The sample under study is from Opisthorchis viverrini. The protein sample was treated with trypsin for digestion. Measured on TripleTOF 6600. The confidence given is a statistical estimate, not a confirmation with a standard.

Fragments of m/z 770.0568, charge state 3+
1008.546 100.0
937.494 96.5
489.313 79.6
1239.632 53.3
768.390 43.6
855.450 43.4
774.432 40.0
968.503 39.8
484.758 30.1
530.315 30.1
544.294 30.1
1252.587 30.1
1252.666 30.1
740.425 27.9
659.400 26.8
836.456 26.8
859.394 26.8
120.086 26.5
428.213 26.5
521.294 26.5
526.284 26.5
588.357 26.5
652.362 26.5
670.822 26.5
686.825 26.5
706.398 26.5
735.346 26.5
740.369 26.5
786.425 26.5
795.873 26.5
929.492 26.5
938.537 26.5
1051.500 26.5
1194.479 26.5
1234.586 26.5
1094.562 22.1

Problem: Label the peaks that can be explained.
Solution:
428.213 b8^2
484.758 b9^2
489.313 y4
526.284 b10-H2O^2
588.357 y5
659.400 y6
670.822 y12^2
768.390 b7
774.432 y7
855.450 b8
937.494 y8
968.503 b9
1008.546 y9

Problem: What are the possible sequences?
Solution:
* SRPGEQISLTC(cam)AAYDAVTLQK (confidence 0.99)